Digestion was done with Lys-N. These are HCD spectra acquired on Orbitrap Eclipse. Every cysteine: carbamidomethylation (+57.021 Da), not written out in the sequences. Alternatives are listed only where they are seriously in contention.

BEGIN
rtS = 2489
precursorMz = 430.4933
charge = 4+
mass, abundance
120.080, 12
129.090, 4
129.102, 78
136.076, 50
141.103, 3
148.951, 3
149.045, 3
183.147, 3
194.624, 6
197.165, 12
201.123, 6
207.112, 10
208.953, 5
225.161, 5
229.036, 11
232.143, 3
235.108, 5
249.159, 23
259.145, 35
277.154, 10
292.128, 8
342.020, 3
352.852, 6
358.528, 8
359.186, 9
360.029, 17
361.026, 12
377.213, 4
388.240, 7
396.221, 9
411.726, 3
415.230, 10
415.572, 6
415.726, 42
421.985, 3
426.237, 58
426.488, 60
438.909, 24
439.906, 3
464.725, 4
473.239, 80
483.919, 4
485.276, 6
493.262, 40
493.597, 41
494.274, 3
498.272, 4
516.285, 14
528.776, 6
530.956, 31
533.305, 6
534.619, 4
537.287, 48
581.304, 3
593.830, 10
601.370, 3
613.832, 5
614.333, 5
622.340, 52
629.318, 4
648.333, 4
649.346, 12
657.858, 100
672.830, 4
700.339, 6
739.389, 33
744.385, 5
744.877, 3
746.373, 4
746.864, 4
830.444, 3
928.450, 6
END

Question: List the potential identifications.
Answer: KLYAGLKDLAEERRG (near certain, 99%)

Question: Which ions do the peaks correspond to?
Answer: y12 2+ = 657.858; y8 2+ = 473.239; precursor-NH3 4+ isotope = 426.488; precursor-NH3 4+ = 426.237; y11 2+ = 622.340; Y immonium = 136.076; y9 2+ = 537.287; y7 2+ = 415.726; y13 3+ isotope = 493.597; y13 3+ = 493.262; y4 2+ = 259.145; y13 2+ = 739.389; y14 3+ = 530.956; y12 3+ = 438.909; LY-CO internal = 249.159; b5-NH3 = 516.285; y12-NH3 2+ = 649.346; y11 3+ = 415.230; y10 2+ = 593.830; YA-CO internal = 207.112; LY internal = 277.154; y10 3+ = 396.221; y6 2+ = 359.186; y9 3+ = 358.528; YAG internal = 292.128; y3 = 388.240; y3 2+ = 194.624; y6-NH3 = 700.339; b5 = 533.305; y9-NH3 2+ = 528.776; y8-NH3 = 928.450; y11-NH3 2+ isotope = 614.333; b2-NH3 = 225.161; y11-NH3 2+ = 613.832; YA internal = 235.108; y8-NH3 2+ = 464.725; y7 = 830.444; y2 = 232.143

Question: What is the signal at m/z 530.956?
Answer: The ion y14 3+ accounts for m/z 530.956: the last 14 residues (LYAGLKDLAEERRG), charge 3+.

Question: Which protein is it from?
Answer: Spectrin beta chain, non-erythrocytic 1 (SPTBN1, Q01082), residues 1678 to 1692.

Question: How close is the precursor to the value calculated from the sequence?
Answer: theoretical_mz=430.4942; error=-2.0 ppm.